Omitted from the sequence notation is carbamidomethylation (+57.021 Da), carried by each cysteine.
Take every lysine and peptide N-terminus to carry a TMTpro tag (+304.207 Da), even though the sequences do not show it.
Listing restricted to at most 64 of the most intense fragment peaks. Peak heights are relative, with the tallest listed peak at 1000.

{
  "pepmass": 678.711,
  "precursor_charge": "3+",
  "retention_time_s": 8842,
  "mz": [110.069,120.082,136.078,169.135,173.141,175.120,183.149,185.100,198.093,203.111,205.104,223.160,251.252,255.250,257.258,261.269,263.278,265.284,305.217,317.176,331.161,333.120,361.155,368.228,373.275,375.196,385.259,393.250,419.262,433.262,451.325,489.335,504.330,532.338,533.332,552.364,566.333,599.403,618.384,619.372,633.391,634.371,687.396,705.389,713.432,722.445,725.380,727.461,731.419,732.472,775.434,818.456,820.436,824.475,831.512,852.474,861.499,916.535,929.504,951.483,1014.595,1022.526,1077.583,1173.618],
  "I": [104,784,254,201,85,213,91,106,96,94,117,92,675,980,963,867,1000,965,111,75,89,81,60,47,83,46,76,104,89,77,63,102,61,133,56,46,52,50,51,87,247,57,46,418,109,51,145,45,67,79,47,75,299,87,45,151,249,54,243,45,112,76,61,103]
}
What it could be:
1. NLTLDPFSENTIPLR | 99%
Elemental formula: C85[13C]7H149N21[15N]2O28 | Monoisotopic mass: 2033.1118 Da | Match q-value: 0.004 | Measured neutral mass: 2033.111 Da | Peptide ends: one end was not made by the enzyme | Residues whose order the peaks leave open: L4-D5, P6-F7, S8-E9, N10-I12, P13-L14
Peaks accounted for: Imm-F 120.08, y1+ 175.12, tag ion 305.22, y3-NH3+ 368.23, y3+ 385.26, b1+ 419.26, b2+ 532.34, b3+ 633.39, y6+ 713.43, y7-H2O+ 824.48, b5+ 861.50, y8+ 929.50, y10+ 1173.62

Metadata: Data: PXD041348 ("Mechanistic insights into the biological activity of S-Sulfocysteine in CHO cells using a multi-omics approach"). Species of origin: Cricetulus griseus. Sample details: run type: fraction series; strain: CHO-K1 GS; material: cells; extract: tryptic peptides, high pH reversed-phase fraction; fraction: fraction 3. Peptides were produced with trypsin as the protease. The instrument used was timsTOF Pro.